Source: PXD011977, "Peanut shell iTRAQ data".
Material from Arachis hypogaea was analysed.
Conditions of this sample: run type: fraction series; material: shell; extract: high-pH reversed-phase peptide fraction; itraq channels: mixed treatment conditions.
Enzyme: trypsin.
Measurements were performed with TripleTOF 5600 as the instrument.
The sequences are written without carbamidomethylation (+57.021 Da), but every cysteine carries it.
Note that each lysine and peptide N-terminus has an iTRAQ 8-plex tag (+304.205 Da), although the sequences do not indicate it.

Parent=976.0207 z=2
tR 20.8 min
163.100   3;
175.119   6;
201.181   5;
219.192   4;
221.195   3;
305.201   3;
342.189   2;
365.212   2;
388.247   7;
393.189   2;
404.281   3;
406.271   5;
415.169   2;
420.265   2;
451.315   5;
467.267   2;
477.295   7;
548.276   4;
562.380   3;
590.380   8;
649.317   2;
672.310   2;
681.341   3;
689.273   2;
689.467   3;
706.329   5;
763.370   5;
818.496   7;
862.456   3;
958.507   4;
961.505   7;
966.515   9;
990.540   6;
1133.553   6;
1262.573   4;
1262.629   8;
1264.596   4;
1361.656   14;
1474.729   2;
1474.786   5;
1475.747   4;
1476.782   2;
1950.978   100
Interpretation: TAIVEGDVVGGTCVNR [99%]
PTMs: only the fixed ones
Chemical formula: C74[13C]7H139N24[15N]O28S
Theoretical neutral mass: 1950.0147 Da
Precursor mass error: +6.2 ppm
Explained intensity: 29%
Bond coverage: 8 of 15
Labelled peaks: {"175.119": "y1+", "477.295": "b2+", "562.380": "a3+", "590.380": "b3+", "649.317": "y5+", "672.310": "y13-H2O++", "681.341": "y13++", "706.329": "y6+", "818.496": "b5+", "961.505": "y9+", "990.540": "b7+", "1133.553": "y11+", "1262.573": "y12+", "1361.656": "y13+", "1474.729": "y14+"}